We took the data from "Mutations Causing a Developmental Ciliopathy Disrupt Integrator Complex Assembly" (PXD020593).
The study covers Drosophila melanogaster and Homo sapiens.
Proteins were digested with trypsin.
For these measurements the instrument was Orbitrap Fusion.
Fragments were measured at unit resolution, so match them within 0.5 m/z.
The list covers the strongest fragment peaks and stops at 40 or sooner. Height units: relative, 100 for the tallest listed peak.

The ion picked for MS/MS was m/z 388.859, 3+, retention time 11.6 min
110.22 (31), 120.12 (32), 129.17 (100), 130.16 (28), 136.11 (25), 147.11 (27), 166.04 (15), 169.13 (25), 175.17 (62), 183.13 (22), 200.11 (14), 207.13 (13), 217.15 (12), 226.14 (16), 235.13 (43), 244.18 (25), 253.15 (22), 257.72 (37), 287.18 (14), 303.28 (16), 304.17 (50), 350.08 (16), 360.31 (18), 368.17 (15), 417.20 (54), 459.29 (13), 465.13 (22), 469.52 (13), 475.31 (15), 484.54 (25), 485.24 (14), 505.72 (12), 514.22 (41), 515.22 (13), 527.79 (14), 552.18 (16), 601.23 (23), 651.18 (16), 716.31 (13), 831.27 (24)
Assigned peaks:
ion	m/z
y1 +R	175.17
y2 +E	304.17
y3 +I	417.20
y4 +P	514.22
y4++	257.72
y5 +S	601.23
y6 +D	716.31
y7 +D	831.27
y8++ +H	484.54
b6	651.18
y2-NH3	287.18
a2	169.13
Imm-H	110.22
y4 isotope	515.22
Shortlist:
* VPHDDSPIER	confident, 99%
Modifications: none
Calculated mass: 1163.5571 Da
Bonds covered: 8 of 9
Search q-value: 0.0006
Protein match: Integrator complex subunit 6 (IntS6, Q9W485)
Taxon: Drosophila melanogaster
Order not shown by the fragments: V1-P2